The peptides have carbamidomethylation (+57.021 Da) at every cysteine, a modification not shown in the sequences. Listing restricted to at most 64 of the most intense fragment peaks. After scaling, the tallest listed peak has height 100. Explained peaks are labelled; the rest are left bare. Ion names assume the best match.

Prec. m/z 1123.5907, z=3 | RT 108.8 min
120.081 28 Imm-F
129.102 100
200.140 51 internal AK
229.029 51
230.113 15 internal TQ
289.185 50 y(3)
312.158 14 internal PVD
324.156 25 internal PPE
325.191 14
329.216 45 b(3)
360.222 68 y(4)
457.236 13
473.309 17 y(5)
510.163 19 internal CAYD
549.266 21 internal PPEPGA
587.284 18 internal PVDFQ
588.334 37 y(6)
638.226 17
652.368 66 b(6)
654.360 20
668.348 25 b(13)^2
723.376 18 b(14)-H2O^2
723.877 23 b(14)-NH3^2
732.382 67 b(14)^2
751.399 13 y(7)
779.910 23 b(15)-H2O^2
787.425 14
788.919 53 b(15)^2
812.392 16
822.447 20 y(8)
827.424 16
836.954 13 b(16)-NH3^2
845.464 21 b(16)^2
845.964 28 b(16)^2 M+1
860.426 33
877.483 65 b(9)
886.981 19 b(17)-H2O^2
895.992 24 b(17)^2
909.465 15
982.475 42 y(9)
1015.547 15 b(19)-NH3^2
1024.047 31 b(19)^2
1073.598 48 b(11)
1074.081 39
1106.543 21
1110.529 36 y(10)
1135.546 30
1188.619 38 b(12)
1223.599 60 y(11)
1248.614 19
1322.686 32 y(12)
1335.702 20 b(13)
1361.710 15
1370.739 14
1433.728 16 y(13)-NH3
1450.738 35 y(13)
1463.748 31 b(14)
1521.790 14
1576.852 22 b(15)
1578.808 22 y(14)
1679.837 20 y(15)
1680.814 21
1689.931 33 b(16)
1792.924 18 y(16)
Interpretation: KTVPPEPGAPVDFQLLTQQVIQCAYDIAKAA (confidence 99%)
Mass error: +0.5 ppm; Intensity explained: 75%; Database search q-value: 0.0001; Taxon: Homo sapiens; Residues whose order the peaks leave open: K1-V3, P4-E6, P7-A9, P10-V11, K29-A31

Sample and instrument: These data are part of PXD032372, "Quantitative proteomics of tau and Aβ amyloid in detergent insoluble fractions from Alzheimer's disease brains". Sample organism: Homo sapiens. Proteolysis: Lys-N. Instrument and fragmentation method: Orbitrap Eclipse, HCD.